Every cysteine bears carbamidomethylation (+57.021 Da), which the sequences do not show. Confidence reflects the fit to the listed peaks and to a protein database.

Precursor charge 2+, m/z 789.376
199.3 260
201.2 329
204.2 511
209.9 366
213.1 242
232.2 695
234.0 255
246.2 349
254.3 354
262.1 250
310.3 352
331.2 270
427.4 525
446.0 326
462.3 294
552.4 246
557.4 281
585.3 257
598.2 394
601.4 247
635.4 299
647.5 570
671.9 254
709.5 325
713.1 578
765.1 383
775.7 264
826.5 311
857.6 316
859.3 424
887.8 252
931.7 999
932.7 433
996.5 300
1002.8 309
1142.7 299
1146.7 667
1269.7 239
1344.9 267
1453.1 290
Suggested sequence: ACISGSAPLMQDTAR [99%]
Modifications: only the fixed ones | Theoretical neutral mass: 1576.7338 Da | Species: Deinococcus radiodurans | Precursor neutral mass: 1576.737 Da | Residues the ladder does not order: A1-C2, I3-S4, G5-S6, P8-L9, M10-Q11, D12-T13, A14-R15
Ions assigned:
246.2  y2
462.3  y4
931.7  y8
1002.8  y9
1146.7  y11
232.2  b2
647.5  b7
857.6  b9
204.2  a2
932.7  y8 iso1

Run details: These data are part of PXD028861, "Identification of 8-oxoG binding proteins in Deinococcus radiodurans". Biological source: Deinococcus radiodurans R1 = ATCC 13939 = DSM 20539. Sample conditions: strain: R1 (ATCC 13939); material: whole-cell lysate; genotype: wild type; treatment: 8-oxoG-modified RNA bait; medium: TGY; time: harvested at OD600 0.8; extract: RNA affinity pull-down eluate. Enzyme used for proteolysis: trypsin. Fragmentation used: HCD. Fragment tolerance: 0.5 m/z.